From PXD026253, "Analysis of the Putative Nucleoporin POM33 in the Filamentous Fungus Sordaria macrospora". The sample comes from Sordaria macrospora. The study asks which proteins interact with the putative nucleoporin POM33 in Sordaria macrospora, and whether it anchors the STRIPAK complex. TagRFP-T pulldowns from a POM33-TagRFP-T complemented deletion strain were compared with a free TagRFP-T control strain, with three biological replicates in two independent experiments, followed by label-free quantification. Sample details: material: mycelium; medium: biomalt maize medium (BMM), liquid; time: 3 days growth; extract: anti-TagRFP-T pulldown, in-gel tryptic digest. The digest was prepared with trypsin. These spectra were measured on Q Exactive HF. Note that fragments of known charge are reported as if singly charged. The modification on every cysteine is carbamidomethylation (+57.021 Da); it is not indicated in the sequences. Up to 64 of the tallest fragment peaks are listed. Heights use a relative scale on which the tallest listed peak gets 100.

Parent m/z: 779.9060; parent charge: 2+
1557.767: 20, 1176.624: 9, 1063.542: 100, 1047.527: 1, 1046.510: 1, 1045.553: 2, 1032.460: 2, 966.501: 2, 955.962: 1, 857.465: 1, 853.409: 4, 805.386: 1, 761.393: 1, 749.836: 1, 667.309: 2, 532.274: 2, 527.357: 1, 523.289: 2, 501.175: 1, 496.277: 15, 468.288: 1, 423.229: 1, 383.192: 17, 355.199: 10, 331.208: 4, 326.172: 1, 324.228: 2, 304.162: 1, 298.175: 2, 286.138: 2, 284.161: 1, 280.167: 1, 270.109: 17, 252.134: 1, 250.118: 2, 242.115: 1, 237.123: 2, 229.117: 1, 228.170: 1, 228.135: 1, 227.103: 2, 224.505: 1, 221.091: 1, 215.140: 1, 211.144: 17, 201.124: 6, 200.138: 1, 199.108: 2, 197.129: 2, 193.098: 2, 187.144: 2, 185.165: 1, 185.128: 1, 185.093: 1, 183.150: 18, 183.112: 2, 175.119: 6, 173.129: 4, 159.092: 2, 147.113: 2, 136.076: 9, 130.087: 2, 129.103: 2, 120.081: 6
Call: GDPIIPLSVSFEER
How sure: 0.99
Monoisotopic mass: 1557.8039 Da
Error: -4.1 ppm
Intensity explained: 73%
Cleavages seen: 8 of 13
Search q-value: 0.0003
Measured neutral mass: 1557.797 Da
Peaks accounted for:
1557.767: 20 none, 1176.624: 9 y10, 1063.542: 100 y9, 1047.527: 1 none, 1046.510: 1 y9-17, 1045.553: 2 none, 1032.460: 2 none, 966.501: 2 y8, 955.962: 1 none, 857.465: 1 none, 853.409: 4 y7, 805.386: 1 none, 761.393: 1 none, 749.836: 1 none, 667.309: 2 y5, 532.274: 2 y9^2+, 527.357: 1 none, 523.289: 2 none, 501.175: 1 none, 496.277: 15 b5, 468.288: 1 none, 423.229: 1 none, 383.192: 17 b4, 355.199: 10 a4, 331.208: 4 none, 326.172: 1 internal DPI, 324.228: 2 internal PII, 304.162: 1 y2, 298.175: 2 internal PLS, 286.138: 2 none, 284.161: 1 none, 280.167: 1 internal PLS-18, 270.109: 17 b3, 252.134: 1 none, 250.118: 2 none, 242.115: 1 a3, 237.123: 2 none, 229.117: 1 none, 228.170: 1 none, 228.135: 1 none, 227.103: 2 none, 224.505: 1 none, 221.091: 1 none, 215.140: 1 none, 211.144: 17 internal PI, 201.124: 6 internal LS, 200.138: 1 none, 199.108: 2 none, 197.129: 2 none, 193.098: 2 none, 187.144: 2 none, 185.165: 1 none, 185.128: 1 none, 185.093: 1 none, 183.150: 18 internal PI-28, 183.112: 2 internal LS-18, 175.119: 6 y1, 173.129: 4 internal LS-28, 159.092: 2 none, 147.113: 2 none, 136.076: 9 none, 130.087: 2 none, 129.103: 2 none, 120.081: 6 imm. F